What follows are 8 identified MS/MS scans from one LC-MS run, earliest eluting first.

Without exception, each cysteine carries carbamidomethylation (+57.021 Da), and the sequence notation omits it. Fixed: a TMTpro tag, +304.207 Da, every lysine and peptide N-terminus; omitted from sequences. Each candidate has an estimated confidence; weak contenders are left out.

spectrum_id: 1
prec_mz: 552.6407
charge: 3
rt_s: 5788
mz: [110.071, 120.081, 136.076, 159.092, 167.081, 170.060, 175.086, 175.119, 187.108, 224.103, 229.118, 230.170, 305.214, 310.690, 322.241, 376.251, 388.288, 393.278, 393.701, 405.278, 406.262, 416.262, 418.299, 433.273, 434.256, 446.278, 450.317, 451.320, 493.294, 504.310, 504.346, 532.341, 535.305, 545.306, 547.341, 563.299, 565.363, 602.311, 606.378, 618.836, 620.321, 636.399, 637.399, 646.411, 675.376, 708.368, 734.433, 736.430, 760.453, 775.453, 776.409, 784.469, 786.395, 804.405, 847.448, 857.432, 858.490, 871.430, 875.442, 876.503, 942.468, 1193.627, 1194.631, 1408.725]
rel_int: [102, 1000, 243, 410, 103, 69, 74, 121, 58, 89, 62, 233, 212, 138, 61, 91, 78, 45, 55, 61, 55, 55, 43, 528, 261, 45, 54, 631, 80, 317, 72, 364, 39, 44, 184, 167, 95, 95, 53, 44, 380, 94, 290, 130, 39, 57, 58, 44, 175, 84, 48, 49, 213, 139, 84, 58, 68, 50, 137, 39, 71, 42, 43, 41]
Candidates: {"AQPLAYYEAAVR": "90%"}
Monoisotopic mass: 1654.9003 Da
Source protein: Pseudouridylate synthase RPUSD2 (RPUSD2, Q8IZ73)
Measured neutral mass: 1654.900 Da
Fragment matches: 136.076 [imm Y]; 175.119 [y1]; 305.214 [whole tag]; 376.251 [b1]; 416.262 [y4]; 504.310 [b2]; 545.306 [y5]; 708.368 [y6]; 871.430 [y7]; 942.468 [y8]

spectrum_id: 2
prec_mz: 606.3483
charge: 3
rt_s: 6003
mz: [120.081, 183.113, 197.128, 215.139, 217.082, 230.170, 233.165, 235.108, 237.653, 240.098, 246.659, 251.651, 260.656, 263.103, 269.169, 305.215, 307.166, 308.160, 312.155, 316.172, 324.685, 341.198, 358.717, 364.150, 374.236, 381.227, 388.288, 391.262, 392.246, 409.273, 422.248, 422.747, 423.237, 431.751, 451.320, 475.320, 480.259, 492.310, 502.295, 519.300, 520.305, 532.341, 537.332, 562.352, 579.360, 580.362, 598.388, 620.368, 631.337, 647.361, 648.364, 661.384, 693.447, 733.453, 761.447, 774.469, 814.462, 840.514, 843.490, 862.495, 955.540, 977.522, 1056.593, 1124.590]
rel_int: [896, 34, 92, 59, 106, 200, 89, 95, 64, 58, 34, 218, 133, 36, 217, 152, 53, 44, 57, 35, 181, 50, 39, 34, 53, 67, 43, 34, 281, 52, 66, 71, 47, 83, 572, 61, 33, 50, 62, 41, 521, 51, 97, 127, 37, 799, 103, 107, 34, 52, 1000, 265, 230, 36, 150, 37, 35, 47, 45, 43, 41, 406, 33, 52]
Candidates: {"SQQLTDFIEK": "99%"}
Monoisotopic mass: 1816.0228 Da
Source protein: Coiled-coil domain-containing protein 141 (CCDC141, Q6ZP82)
Measured neutral mass: 1816.023 Da
Fragment matches: 120.081 [imm F]; 197.128 [LT-H2O internal]; 215.139 [LT internal]; 217.082 [TD internal]; 235.108 [DF-CO internal]; 263.103 [DF internal]; 305.215 [whole tag]; 364.150 [TDF internal]; 392.246 [b1]; 451.320 [y1]; 492.310 [a2]; 502.295 [b2-H2O]; 520.305 [b2]; 562.352 [y2-H2O]; 580.362 [y2]; 620.368 [a3]; 631.337 [b3-NH3]; 648.364 [b3]; 693.447 [y3]; 733.453 [a4]; 761.447 [b4]; 840.514 [y4]; 862.495 [b5]; 955.540 [y5]; 977.522 [b6]; 1056.593 [y6]; 1124.590 [b7]

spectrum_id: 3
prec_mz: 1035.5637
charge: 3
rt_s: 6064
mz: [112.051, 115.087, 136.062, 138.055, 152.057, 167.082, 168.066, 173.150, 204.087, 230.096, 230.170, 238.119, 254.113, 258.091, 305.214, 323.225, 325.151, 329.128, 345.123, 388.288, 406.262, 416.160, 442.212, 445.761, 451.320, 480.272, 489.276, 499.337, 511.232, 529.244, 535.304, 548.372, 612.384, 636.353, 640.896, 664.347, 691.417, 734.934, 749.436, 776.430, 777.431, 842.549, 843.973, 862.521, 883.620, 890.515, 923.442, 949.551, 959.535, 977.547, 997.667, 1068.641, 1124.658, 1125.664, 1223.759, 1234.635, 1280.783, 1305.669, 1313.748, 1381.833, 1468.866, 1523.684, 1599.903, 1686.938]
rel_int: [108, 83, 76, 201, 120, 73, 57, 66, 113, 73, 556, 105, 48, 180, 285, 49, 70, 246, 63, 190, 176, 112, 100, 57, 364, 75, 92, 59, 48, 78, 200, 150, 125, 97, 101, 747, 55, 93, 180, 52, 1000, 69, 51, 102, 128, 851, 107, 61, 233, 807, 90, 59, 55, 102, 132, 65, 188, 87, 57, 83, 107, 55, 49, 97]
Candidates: {"TEELISPCALSMSTGPENKK": "99%"}
Monoisotopic mass: 3103.6715 Da
Source protein: Muscular LMNA-interacting protein (MLIP, Q5VWP3)
Measured neutral mass: 3103.669 Da
Fragment matches: 230.096 [PC-CO internal]; 258.091 [PC internal]; 305.214 [whole tag]; 329.128 [PCA internal]; 345.123 [SPC internal]; 406.262 [b1]; 416.160 [SPCA internal]; 442.212 [PCAL internal]; 451.320 [y1]; 499.337 [y3++]; 529.244 [PCALS internal]; 535.304 [b2]; 612.384 [y5++]; 636.353 [a3]; 640.896 [y6++]; 664.347 [b3]; 691.417 [y7++]; 734.934 [y8++]; 749.436 [a4]; 777.431 [b4]; 843.973 [y10++]; 862.521 [a5]; 883.620 [y2]; 890.515 [b5]; 949.551 [a6]; 959.535 [b6-H2O]; 977.547 [b6]; 997.667 [y3]; 1223.759 [y5]; 1234.635 [b8]; 1280.783 [y6]; 1305.669 [b9]; 1381.833 [y7]; 1468.866 [y8]; 1599.903 [y9]; 1686.938 [y10]

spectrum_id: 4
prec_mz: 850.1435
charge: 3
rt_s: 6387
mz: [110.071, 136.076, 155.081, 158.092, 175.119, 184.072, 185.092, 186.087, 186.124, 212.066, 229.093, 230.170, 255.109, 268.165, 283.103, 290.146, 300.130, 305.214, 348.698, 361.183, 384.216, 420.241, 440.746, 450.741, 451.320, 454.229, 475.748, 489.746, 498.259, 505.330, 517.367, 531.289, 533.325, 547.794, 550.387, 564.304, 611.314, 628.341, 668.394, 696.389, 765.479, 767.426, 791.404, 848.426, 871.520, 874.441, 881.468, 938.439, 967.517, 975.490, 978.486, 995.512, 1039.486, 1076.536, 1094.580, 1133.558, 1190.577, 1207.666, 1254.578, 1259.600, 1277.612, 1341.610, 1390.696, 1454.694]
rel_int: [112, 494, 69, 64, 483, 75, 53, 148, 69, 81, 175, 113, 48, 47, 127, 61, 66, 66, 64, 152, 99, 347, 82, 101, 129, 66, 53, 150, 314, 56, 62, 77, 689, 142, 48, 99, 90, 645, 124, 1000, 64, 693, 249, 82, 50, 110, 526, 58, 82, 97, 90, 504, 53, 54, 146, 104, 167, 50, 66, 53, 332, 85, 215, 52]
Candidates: {"HSELELNIAQNMVSQVK": "90%"}
Monoisotopic mass: 2547.3976 Da
Source protein: Nesprin-1 (SYNE1, Q8NF91)
Measured neutral mass: 2547.409 Da
Fragment matches: 110.071 [imm H]; 305.214 [whole tag]; 450.741 [b5++]; 451.320 [y1]; 550.387 [y2]; 564.304 [b7++]; 765.479 [y4]
Probably co-isolated: DLYANNVLSGGTTM[Oxidation]YPGIADR [z=3] - 175.119 [y1]; 290.146 [y2]; 361.183 [y3]; 531.289 [y5]; 533.325 [b2]; 628.341 [y6]; 696.389 [b3]; 767.426 [b4]; 791.404 [y7]; 881.468 [b5]; 938.439 [y8]; 995.512 [b6]; 1039.486 [y9]; 1094.580 [b7]; 1207.666 [b8]; 1254.578 [y12]; 1341.610 [y13]; 1454.694 [y14]

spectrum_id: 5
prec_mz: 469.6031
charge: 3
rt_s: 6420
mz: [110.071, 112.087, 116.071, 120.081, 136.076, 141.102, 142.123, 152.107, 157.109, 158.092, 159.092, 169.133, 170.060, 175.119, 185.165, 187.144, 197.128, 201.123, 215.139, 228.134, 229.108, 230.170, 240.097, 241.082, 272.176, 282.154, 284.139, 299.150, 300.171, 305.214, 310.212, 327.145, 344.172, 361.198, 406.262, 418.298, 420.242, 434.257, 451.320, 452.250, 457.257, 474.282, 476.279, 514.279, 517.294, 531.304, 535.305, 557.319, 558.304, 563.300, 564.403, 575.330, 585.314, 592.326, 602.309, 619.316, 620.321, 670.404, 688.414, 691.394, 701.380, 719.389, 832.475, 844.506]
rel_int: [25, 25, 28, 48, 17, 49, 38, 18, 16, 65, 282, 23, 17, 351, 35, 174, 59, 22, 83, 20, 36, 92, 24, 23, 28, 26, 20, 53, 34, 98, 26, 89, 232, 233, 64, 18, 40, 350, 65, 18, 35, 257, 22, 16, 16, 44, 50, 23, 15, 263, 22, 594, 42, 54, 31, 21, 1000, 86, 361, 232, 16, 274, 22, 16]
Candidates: {"EEGVLTLWR": "99%"}
Monoisotopic mass: 1405.7890 Da
Source protein: Mitochondrial 2-oxoglutarate/malate carrier protein (SLC25A11, Q02978)
Measured neutral mass: 1405.787 Da
Fragment matches: 112.087 [imm R-NH3]; 157.109 [y1-H2O]; 158.092 [y1-NH3]; 159.092 [imm W]; 175.119 [y1]; 187.144 [LT-CO internal]; 197.128 [LT-H2O internal]; 215.139 [LT internal]; 272.176 [LW-CO internal]; 300.171 [LW internal]; 305.214 [whole tag]; 344.172 [y2-NH3]; 361.198 [y2]; 406.262 [a1]; 434.257 [b1]; 457.257 [y3-NH3]; 474.282 [y3]; 535.305 [a2]; 557.319 [y4-H2O]; 558.304 [y4-NH3]; 563.300 [b2]; 575.330 [y4]; 592.326 [a3]; 602.309 [b3-H2O]; 620.321 [b3]; 670.404 [y5-H2O]; 688.414 [y5]; 691.394 [a4]; 701.380 [b4-H2O]; 719.389 [b4]; 832.475 [b5]; 844.506 [y7]

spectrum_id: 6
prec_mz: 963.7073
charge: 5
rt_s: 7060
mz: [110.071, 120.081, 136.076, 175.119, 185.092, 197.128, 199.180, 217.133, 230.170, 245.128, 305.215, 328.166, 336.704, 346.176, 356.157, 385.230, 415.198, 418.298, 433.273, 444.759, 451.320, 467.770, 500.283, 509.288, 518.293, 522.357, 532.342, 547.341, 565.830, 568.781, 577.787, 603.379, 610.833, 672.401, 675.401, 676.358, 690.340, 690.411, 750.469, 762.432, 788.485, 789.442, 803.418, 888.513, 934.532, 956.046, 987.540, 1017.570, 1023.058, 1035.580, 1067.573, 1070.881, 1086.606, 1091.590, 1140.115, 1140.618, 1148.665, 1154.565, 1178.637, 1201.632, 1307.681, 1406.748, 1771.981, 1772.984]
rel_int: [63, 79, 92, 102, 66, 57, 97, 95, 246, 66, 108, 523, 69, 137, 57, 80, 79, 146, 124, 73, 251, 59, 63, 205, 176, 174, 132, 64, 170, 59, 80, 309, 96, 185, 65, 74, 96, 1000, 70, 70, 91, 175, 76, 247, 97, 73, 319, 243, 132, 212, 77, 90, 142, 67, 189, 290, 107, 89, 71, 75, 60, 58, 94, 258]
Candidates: {"QVASPFTLIIDDPSGNSFVENPHAPQKDDALVITHYNR": "90%"}
Monoisotopic mass: 4813.4961 Da
Source protein: Zinc finger protein ZPR1 (ZPR1, O75312)
Measured neutral mass: 4813.500 Da
Fragment matches: 110.071 [imm H]; 120.081 [imm F]; 136.076 [imm Y]; 175.119 [y1]; 185.092 [SP internal]; 217.133 [PF-CO internal]; 245.128 [PF internal]; 305.215 [whole tag]; 328.166 [PFT-H2O internal]; 346.176 [PFT internal]; 356.157 [PSGN internal]; 433.273 [b1]; 532.342 [b2]; 603.379 [b3]; 672.401 [b4-H2O]; 690.411 [b4]; 803.418 [y6]; 934.532 [b6]; 987.540 [y14++]; 1017.570 [b7-H2O]; 1023.058 [y15++]; 1035.580 [b7]; 1070.881 [y26+++]; 1086.606 [y9]; 1091.590 [y16++]; 1140.115 [y17++]; 1148.665 [b8]; 1201.632 [y10]
Probably co-isolated: LEQLFQDEVAK [z=2] - 451.320 [y1]; 522.357 [y2]; 547.341 [b2]; 675.401 [b3]; 750.469 [y4]; 788.485 [b4]; 1140.618 [y7]; 1178.637 [b7]; 1307.681 [b8]; 1406.748 [b9]

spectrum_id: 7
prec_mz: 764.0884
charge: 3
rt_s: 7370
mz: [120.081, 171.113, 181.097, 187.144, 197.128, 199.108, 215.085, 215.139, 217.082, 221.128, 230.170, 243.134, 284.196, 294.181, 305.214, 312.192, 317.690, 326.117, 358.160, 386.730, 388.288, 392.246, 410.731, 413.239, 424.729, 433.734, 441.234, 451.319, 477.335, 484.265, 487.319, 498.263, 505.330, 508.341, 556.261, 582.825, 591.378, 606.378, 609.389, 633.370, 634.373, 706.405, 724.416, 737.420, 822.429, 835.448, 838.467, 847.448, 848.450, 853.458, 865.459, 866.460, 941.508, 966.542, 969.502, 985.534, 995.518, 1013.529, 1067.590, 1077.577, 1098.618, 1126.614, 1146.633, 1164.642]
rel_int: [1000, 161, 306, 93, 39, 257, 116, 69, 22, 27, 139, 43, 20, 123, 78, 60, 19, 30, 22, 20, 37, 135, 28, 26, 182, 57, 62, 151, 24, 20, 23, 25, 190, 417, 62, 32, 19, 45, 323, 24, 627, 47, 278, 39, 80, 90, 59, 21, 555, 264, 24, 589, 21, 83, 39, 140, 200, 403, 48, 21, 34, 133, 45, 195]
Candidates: {"SLEMTFIPTIEDTGK": "99%"}
Monoisotopic mass: 2289.2423 Da
Source protein: Vascular cell adhesion protein 1 (VCAM1, P19320)
Measured neutral mass: 2289.243 Da
Fragment matches: 120.081 [imm F]; 171.113 [PT-CO internal]; 181.097 [PT-H2O internal]; 187.144 [TI-CO internal]; 197.128 [TI-H2O internal]; 199.108 [PT internal]; 215.139 [TI internal]; 217.082 [DT internal]; 243.134 [LE internal]; 294.181 [IPT-H2O internal]; 305.214 [whole tag]; 312.192 [IPT internal]; 358.160 [IED internal]; 392.246 [b1]; 441.234 [PTIE internal]; 451.319 [y1]; 477.335 [a2]; 487.319 [b2-H2O]; 505.330 [b2]; 508.341 [y2]; 556.261 [PTIED internal]; 582.825 [y8++]; 591.378 [y3-H2O]; 606.378 [a3]; 609.389 [y3]; 634.373 [b3]; 706.405 [y4-H2O]; 724.416 [y4]; 835.448 [y5-H2O]; 838.467 [a5]; 848.450 [b5-H2O]; 853.458 [y5]; 866.460 [b5]; 966.542 [y6]; 985.534 [a6]; 995.518 [b6-H2O]; 1013.529 [b6]; 1067.590 [y7]; 1098.618 [a7]; 1126.614 [b7]; 1146.633 [y8-H2O]; 1164.642 [y8]

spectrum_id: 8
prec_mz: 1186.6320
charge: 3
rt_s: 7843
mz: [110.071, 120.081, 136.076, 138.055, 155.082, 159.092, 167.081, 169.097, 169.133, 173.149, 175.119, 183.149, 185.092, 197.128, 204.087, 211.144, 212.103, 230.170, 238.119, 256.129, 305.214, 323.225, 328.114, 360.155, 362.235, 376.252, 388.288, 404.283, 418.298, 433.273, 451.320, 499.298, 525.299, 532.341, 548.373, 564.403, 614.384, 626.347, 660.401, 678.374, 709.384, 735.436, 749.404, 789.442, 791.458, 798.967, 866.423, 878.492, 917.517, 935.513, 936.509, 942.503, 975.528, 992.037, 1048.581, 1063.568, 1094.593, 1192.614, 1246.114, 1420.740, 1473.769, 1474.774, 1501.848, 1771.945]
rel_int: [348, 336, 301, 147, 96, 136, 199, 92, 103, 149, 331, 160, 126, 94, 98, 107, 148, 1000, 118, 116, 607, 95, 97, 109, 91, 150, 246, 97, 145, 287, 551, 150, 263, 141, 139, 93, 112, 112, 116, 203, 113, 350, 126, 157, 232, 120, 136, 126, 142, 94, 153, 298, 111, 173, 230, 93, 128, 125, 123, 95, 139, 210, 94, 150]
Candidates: {"ASSQLSGQELNPSALPSLPVSSADFASLPNLR": "90%"}
Monoisotopic mass: 3556.8698 Da
Source protein: Muscular LMNA-interacting protein (MLIP, Q5VWP3)
Measured neutral mass: 3556.874 Da
Fragment matches: 120.081 [imm F]; 175.119 [y1]; 238.119 [PSA-H2O internal]; 256.129 [PSA internal]; 305.214 [whole tag]; 376.252 [b1]; 499.298 [y4]; 678.374 [b4]; 791.458 [b5]; 878.492 [b6]; 917.517 [y8]; 935.513 [b7]; 1063.568 [b8]; 1192.614 [b9]; 1473.769 [y14]; 1474.774 [y14 isotope]

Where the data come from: The analysed material came from Homo sapiens. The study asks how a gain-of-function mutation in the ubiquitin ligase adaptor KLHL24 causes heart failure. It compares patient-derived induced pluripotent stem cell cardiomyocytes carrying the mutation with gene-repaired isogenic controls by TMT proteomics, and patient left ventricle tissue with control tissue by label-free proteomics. Protease used: trypsin. Fragmentation: HCD; instrument: Orbitrap Exploris 480.